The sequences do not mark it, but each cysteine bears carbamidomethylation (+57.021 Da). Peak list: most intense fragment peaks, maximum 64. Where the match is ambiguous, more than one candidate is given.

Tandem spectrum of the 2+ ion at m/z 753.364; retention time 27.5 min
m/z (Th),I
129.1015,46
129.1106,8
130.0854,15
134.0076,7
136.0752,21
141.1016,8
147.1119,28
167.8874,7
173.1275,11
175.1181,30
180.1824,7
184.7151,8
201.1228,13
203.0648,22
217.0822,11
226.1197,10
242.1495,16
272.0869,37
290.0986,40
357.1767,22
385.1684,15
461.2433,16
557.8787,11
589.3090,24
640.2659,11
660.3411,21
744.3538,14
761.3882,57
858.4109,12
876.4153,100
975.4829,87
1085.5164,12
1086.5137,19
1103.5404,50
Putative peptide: SDSLQVN(deam)TAQSQAR (confidence 0.99)
Modified residues: deamidation on N7 | Formula: C59H100N20O26 | Theoretical neutral mass: 1504.7118 Da | Cleavages seen: 10 of 13 | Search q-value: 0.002
Explained peaks: 175.1181 -> y1, 461.2433 -> y4, 589.3090 -> y5, 660.3411 -> y6, 761.3882 -> y7, 876.4153 -> y8, 975.4829 -> y9, 1103.5404 -> y10, 203.0648 -> b2, 290.0986 -> b3, 858.4109 -> y8-H2O, 1086.5137 -> y10-NH3, 272.0869 -> b3-H2O, 385.1684 -> b4-H2O, 744.3538 -> parent-H2O++, 173.1275 -> int(SL-CO), 201.1228 -> int(SL), 217.0822 -> int(N(deam)T), 242.1495 -> int(LQ)

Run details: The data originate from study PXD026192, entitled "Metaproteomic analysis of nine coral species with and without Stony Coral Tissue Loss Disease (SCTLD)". Metaproteomic survey of the coral holobiont in nine reef-building coral species sampled as apparently healthy colonies or colonies with Stony Coral Tissue Loss Disease (SCTLD), to find molecular traits of disease progression shared across species. The runs here cover six species. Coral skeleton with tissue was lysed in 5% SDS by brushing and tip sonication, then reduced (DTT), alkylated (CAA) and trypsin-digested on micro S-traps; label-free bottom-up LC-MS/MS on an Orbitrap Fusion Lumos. The sample: organism: Meandrina meandrites; material: coral nubbin (tissue with skeleton). The proteins underwent trypsin digestion. Data were collected on Orbitrap Fusion Lumos.